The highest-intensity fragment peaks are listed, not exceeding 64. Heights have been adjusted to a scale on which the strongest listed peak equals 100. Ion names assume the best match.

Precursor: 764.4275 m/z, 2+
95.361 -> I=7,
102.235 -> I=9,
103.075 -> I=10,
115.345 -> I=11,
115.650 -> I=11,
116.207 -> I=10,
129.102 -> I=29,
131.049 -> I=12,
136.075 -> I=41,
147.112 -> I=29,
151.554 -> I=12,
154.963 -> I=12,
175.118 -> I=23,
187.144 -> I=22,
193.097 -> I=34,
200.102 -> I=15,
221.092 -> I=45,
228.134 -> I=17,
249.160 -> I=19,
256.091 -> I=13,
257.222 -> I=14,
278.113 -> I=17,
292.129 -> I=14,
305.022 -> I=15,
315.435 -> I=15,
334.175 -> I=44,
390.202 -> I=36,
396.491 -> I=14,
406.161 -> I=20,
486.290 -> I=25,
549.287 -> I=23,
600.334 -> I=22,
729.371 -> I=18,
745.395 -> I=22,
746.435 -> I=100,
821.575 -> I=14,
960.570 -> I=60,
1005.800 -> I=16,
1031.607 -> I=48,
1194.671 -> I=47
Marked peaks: 147.112 (y1+), 746.435 (y7+), 960.570 (y9+), 1031.607 (y10+), 1194.671 (y11+), 221.092 (b2+), 334.175 (b3+), 129.102 (y1-H2O+), 193.097 (a2+), 600.334 (internal PATTTK), 136.075 (imm Y)
Proposed sequence: GYIYATLPATTTKK
Chance of being right: 0.90
Mods: none | Calculated mass: 1526.8344 Da | Precursor error: +3.9 ppm | Share of listed intensity explained: 52% | Cleavages seen: 6 of 13 | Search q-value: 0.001 | From protein: Peptidase T (pepT, A0A2A6EH26) | Protein's organism: Prevotella intermedia

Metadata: The sample derives from Prevotella intermedia ATCC 25611 = DSM 20706. Sample details: strain: ATCC 25611; medium: brain-heart infusion and tryptic soy broth with hemin, vitamin K and cysteine; time: 24 h growth. Proteins were subjected to digestion with trypsin. Measured on Orbitrap Fusion Lumos.